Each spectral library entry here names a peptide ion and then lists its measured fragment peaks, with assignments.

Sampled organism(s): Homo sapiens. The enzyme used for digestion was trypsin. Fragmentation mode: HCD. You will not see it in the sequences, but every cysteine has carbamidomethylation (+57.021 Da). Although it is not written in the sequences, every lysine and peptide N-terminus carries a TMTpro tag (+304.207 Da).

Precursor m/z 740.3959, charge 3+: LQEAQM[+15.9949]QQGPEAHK
110.071 [0.477] <imm. H>
155.081 [0.117] <internal GP>
165.069 [0.092]
200.103 [0.087] <internal AQ>
212.103 [0.143]
227.102 [0.159] <internal PE>
227.745 [0.071]
230.171 [0.173]
240.098 [0.067]
276.100 [0.196] <internal QM[+15.9949]>
284.124 [0.106] <internal GPE>
294.694 [0.334] <y_2²⁺>
298.139 [0.099] <internal PEA>
305.215 [0.299] <intact tag>
323.227 [0.086]
330.212 [0.258] <y_3²⁺>
338.204 [0.218]
373.723 [0.232]
376.253 [0.121]
388.289 [0.148]
390.303 [0.131] <a_1>
404.159 [0.070] <internal QM[+15.9949]Q>
418.299 [0.491] <b_1>
443.259 [0.355] <y_5²⁺>
451.321 [1.000] <y_1>
471.770 [0.319] <y_6²⁺>
479.270 [0.105]
487.783 [0.087]
492.219 [0.066]
511.269 [0.154]
526.793 [0.103] <y_7-H2O²⁺>
527.287 [0.131] <y_7-NH3²⁺>
546.358 [0.496] <b_2>
588.379 [0.895] <y_2>
591.317 [0.126] <y_8-NH3²⁺>
641.349 [0.071]
647.405 [0.113] <a_3>
659.416 [0.437] <y_3>
669.362 [0.071]
675.400 [0.933] <b_3>
690.714 [0.078]
713.382 [0.108]
718.444 [0.097] <a_4>
719.062 [0.147] <p-CH4SO³⁺>
746.436 [0.888] <b_4>
763.460 [0.132]
770.444 [0.112] <y_4-H2O>
788.458 [0.082] <y_4>
846.499 [0.143] <a_5>
874.496 [0.860] <b_5>
885.512 [0.400] <y_5>
893.426 [0.067]
942.532 [0.672] <y_6>
957.529 [0.253] <b_6-CH4SO>
989.008 [0.065]
997.527 [0.096]
1000.028 [0.121]
1021.529 [0.150] <b_6>
1053.566 [0.272] <y_7-NH3>
1085.584 [0.157] <b_7-CH4SO>
1149.591 [0.070] <b_7>
1181.625 [0.081] <y_8-NH3>
1213.652 [0.072] <b_8-CH4SO>
1281.686 [0.080] <y_9-CH4SO>
Confidence: 0.99

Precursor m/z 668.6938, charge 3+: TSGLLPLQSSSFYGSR
110.071 [0.188]
116.071 [0.042]
120.081 [0.321] <imm. F>
136.076 [0.123] <imm. Y>
141.102 [0.041]
158.092 [0.043] <y_1-NH3>
159.091 [0.039]
169.097 [0.085]
175.119 [0.139] <y_1>
183.149 [0.433] <internal LP-CO>
198.088 [0.033] <internal QS-H2O>
211.144 [0.177] <internal LP>
212.103 [0.036]
216.098 [0.030] <internal QS>
228.170 [0.046]
230.172 [0.076]
233.181 [0.044]
242.150 [0.063] <internal LQ>
282.181 [0.028]
305.215 [0.093] <intact tag>
319.173 [0.080] <y_3>
323.226 [0.034]
339.203 [0.131] <internal PLQ>
388.288 [0.033]
392.246 [0.028]
406.264 [0.080] <b_1>
418.300 [0.047]
442.747 [0.029]
443.248 [0.035]
451.321 [0.291]
465.210 [0.040] <y_4-NH3>
482.236 [0.103] <y_4>
493.296 [0.094] <b_2>
500.727 [0.034] <y_9-H2O²⁺>
550.317 [0.488] <b_3>
552.369 [0.124]
564.405 [0.029]
629.302 [0.072] <y_5>
635.406 [0.354] <a_4>
640.364 [0.193]
662.418 [0.056]
663.401 [1.000] <b_4>
680.428 [0.052]
716.336 [0.096] <y_6>
748.489 [0.072] <a_5>
759.434 [0.047]
776.485 [0.559] <b_5>
787.432 [0.275]
803.367 [0.161] <y_7>
808.487 [0.065]
872.388 [0.028] <y_8-H2O>
873.390 [0.040]
890.399 [0.359] <y_8>
955.525 [0.096]
956.527 [0.100]
1000.447 [0.046] <y_9-H2O>
1001.439 [0.139] <y_9-NH3>
1018.457 [0.234] <y_9>
1019.459 [0.310]
1131.539 [0.090] <y_10>
1132.545 [0.144]
1211.583 [0.048]
1228.594 [0.141] <y_11>
1229.596 [0.254]
Confidence: 0.99

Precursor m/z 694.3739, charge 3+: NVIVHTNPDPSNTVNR
110.071 [0.852] <imm. H>
175.119 [0.105] <y_1>
185.092 [0.023] <internal PS>
193.108 [0.020]
195.088 [0.026]
213.087 [0.032] <internal PD>
216.098 [0.025] <internal TN>
221.103 [0.033] <internal HT-H2O>
227.748 [0.024]
230.171 [0.021]
237.135 [0.042] <internal VH>
239.114 [0.056] <internal HT>
272.135 [0.034] <y_2-NH3>
289.162 [0.024] <y_2>
316.210 [0.020]
335.146 [0.022] <internal HTN-H2O>
353.156 [0.021] <internal HTN>
388.229 [0.021] <y_3>
394.205 [0.048] <y_7²⁺>
419.259 [0.106] <b_1>
420.268 [0.030]
434.274 [0.083] <b_5²⁺>
461.793 [0.023]
462.294 [0.023]
462.784 [0.039]
471.301 [0.020]
475.791 [0.082] <b_6-H2O²⁺>
484.798 [0.048] <b_6²⁺>
490.332 [0.058] <a_2>
510.804 [0.025]
518.328 [0.378] <b_2>
518.814 [0.028]
532.812 [0.038] <b_7-H2O²⁺>
533.312 [0.061] <b_7-NH3²⁺>
541.817 [0.024] <b_7²⁺>
542.317 [0.038]
565.235 [0.022]
603.320 [0.025] <y_5>
603.418 [0.043] <a_3>
631.411 [0.524] <b_3>
639.350 [0.042] <b_9-NH3²⁺>
647.859 [0.034] <b_9²⁺>
667.815 [0.031] <y_12-NH3²⁺>
683.027 [0.021]
688.703 [0.020] <p-NH3³⁺>
689.034 [0.043] <p-NH3³⁺+i>
690.355 [0.027] <y_6>
702.485 [0.045] <a_4>
730.479 [0.507] <b_4>
743.379 [0.026]
769.396 [0.035] <y_7-H2O>
770.383 [0.072] <y_7-NH3>
787.404 [1.000] <y_7>
902.429 [0.034] <y_8>
999.484 [0.194] <y_9>
1097.506 [0.020]
1113.527 [0.088] <y_10>
1114.529 [0.091] <y_10+i>
1214.568 [0.072] <y_11>
1215.576 [0.096] <y_11+i>
1334.621 [0.020] <y_12-NH3>
1351.637 [0.026] <y_12>
1352.632 [0.055]
1451.708 [0.022]
Confidence: 0.99

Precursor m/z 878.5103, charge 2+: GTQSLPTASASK
175.119 [0.050]
227.751 [0.078]
230.170 [0.223]
232.178 [0.062]
233.181 [0.076]
272.172 [0.064]
305.215 [0.153] <intact tag>
339.167 [0.043]
362.238 [0.132] <b_1>
388.289 [0.048]
419.258 [0.031]
435.290 [0.042] <a_2>
451.321 [0.235] <y_1>
463.284 [0.110] <b_2>
477.262 [0.135]
538.353 [0.241] <y_2>
563.350 [0.051] <a_3>
591.341 [0.242] <b_3>
609.388 [0.174] <y_3>
642.356 [0.032]
650.380 [0.123] <a_4>
660.361 [0.157] <b_4-H2O>
661.355 [0.069] <b_4-NH3>
677.377 [0.044]
678.374 [0.701] <b_4>
696.421 [0.275] <y_4>
736.387 [0.032]
745.451 [0.060]
761.445 [0.031]
763.463 [0.314] <a_5>
767.457 [0.143] <y_5>
773.448 [0.230] <b_5-H2O>
790.451 [0.037]
791.457 [0.776] <b_5>
803.434 [0.037]
804.421 [0.057]
805.422 [0.062]
809.433 [0.045]
810.440 [0.053]
811.441 [0.053]
868.503 [0.059] <y_6>
869.504 [0.071] <p-H2O²⁺>
947.545 [0.094] <y_7-H2O>
964.560 [0.037]
965.557 [1.000] <y_7>
989.556 [0.109] <b_7>
1016.563 [0.038]
1042.589 [0.043] <b_8-H2O>
1060.598 [0.095] <b_8>
1078.643 [0.093] <y_8>
1147.629 [0.072] <b_9>
1165.671 [0.114] <y_9>
1200.656 [0.036] <b_10-H2O>
1278.692 [0.108]
1279.677 [0.386]
1305.688 [0.052] <b_11>
1526.841 [0.039]
1527.825 [0.031]
1581.840 [0.038]
1593.878 [0.043]
1594.870 [0.207]
1595.867 [0.242]
1598.869 [0.202]
1600.882 [0.222]
Confidence: 0.99

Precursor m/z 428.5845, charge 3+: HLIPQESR
110.071 [0.045] <imm. H>
112.087 [0.016] <imm. R-NH3>
115.086 [0.062]
116.070 [0.012]
158.092 [0.040] <y_1-NH3>
175.118 [0.093] <y_1>
198.123 [0.037] <internal PQ-CO>
199.180 [0.018]
207.643 [0.201]
221.640 [0.261] <b_1²⁺>
226.118 [0.105] <internal PQ>
230.170 [0.015]
245.124 [0.027] <y_2-NH3>
248.195 [0.020]
258.108 [0.014] <internal QE>
262.150 [0.165] <y_2>
264.185 [0.038]
278.182 [0.061] <b_2²⁺>
300.142 [0.035] <y_5-NH3²⁺>
305.215 [0.049] <intact tag>
308.655 [0.137] <y_5²⁺>
320.727 [0.043]
355.160 [0.056] <internal PQE>
356.157 [0.016]
373.181 [0.012] <y_3-H2O>
391.193 [0.067] <y_3>
414.279 [0.179] <a_1>
424.183 [0.010]
441.210 [0.012]
441.269 [0.028]
442.195 [0.026] <internal PQES>
442.273 [1.000] <b_1>
459.219 [0.012]
484.214 [0.018]
501.240 [0.018] <y_4-H2O>
502.224 [0.050] <y_4-NH3>
511.365 [0.012]
519.250 [0.161] <y_4>
527.362 [0.065] <a_2>
555.357 [0.298] <b_2>
556.273 [0.014]
581.266 [0.018]
582.250 [0.020]
598.292 [0.032] <y_5-H2O>
599.276 [0.059] <y_5-NH3>
616.302 [0.746] <y_5>
640.443 [0.011] <a_3>
668.439 [0.025] <b_3>
729.386 [0.035] <y_6>
842.468 [0.012] <y_7>
Confidence: 0.99

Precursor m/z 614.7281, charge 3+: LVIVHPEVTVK
110.071 [0.322] <imm. H>
119.049 [0.043]
120.081 [0.033]
136.075 [1.000]
157.133 [0.015]
159.091 [0.025]
199.107 [0.055]
202.086 [0.017]
227.102 [0.134]
227.115 [0.013]
227.749 [0.027]
230.170 [0.032]
235.119 [0.014]
237.123 [0.020]
249.160 [0.017]
251.102 [0.078]
262.072 [0.015]
265.118 [0.083]
277.155 [0.016]
279.097 [0.098]
287.699 [0.023]
305.215 [0.049] <intact tag>
326.171 [0.032] <internal PEV>
362.134 [0.017]
376.289 [0.054]
380.144 [0.062]
388.289 [0.012]
390.303 [0.018] <a_1>
392.181 [0.024]
403.279 [0.035]
404.283 [0.178]
409.207 [0.020]
418.298 [0.098] <b_1>
427.217 [0.022] <internal PEVT>
433.794 [0.027] <b_5²⁺>
451.320 [0.148] <y_1>
475.357 [0.020]
502.348 [0.043]
503.351 [0.256]
517.367 [0.138] <b_2>
532.845 [0.015]
546.394 [0.020]
546.841 [0.035] <b_7²⁺>
550.389 [0.065] <y_2>
573.386 [0.120]
574.388 [0.700]
574.449 [0.015]
602.459 [0.013] <a_3>
630.451 [0.232] <b_3>
651.436 [0.122] <y_3>
659.477 [0.027]
686.468 [0.072]
687.472 [0.371]
701.525 [0.019] <a_4>
729.519 [0.227] <b_4>
750.504 [0.052] <y_4>
838.583 [0.026] <a_5>
850.539 [0.034]
861.439 [0.014]
866.578 [0.037] <b_5>
879.547 [0.024] <y_5>
964.563 [0.041]
965.561 [0.256]
976.598 [0.066] <y_6>
Confidence: 0.99